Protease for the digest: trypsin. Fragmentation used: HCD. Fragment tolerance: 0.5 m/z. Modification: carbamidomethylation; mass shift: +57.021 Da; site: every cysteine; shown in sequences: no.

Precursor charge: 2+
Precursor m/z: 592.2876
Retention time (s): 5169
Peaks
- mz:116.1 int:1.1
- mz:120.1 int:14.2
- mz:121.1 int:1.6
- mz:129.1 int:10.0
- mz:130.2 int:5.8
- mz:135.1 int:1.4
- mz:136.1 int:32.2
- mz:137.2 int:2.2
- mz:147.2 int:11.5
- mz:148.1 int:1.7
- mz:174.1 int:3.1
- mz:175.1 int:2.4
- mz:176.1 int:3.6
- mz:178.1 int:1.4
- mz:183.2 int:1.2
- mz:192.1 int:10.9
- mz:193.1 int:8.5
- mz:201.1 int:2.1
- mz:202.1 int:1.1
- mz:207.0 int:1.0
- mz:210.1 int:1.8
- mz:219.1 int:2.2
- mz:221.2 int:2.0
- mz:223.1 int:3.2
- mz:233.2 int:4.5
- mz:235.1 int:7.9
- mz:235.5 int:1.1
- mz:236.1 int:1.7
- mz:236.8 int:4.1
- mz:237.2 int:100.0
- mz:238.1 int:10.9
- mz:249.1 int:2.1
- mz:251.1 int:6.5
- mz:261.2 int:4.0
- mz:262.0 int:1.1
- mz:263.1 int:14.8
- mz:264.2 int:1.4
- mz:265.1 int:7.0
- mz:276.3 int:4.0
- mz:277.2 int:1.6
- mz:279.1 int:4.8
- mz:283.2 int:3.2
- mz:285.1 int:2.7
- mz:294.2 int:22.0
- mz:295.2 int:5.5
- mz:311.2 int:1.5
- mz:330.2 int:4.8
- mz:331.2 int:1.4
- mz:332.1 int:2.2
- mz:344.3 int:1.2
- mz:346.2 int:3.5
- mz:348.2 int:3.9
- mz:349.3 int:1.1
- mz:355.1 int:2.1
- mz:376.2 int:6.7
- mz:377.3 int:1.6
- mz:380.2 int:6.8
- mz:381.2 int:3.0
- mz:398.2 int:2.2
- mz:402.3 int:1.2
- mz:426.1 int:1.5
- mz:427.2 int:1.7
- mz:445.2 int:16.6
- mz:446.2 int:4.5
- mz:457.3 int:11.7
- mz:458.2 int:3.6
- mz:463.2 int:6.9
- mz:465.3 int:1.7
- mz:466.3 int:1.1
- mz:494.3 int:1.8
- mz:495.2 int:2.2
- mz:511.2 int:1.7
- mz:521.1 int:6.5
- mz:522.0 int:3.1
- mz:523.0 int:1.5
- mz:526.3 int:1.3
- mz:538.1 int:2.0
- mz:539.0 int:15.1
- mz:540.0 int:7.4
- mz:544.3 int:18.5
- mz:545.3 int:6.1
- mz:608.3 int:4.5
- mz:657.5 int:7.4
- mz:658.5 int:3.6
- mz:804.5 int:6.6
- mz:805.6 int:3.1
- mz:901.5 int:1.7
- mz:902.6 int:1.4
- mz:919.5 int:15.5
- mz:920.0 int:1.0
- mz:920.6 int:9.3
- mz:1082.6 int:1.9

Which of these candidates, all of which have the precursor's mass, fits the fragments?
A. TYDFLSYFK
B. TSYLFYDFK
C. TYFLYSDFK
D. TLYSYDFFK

TYDFLSYFK (A). Matched b and y ions per candidate: 11 for A, 4 for B, 7 for C and 5 for D.

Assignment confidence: 99%
Peak assignments:
  147.2 y1
  294.2 y2
  457.3 y3
  544.3 y4
  657.5 y5
  804.5 y6
  919.5 y7
  265.1 b2
  380.2 b3
  129.1 y1-H2O
  276.3 y2-H2O
  237.2 a2
  120.1 Imm-F
  136.1 Imm-Y
  458.2 y3 isotope
  545.3 y4 isotope
  658.5 y5 isotope
  805.6 y6 isotope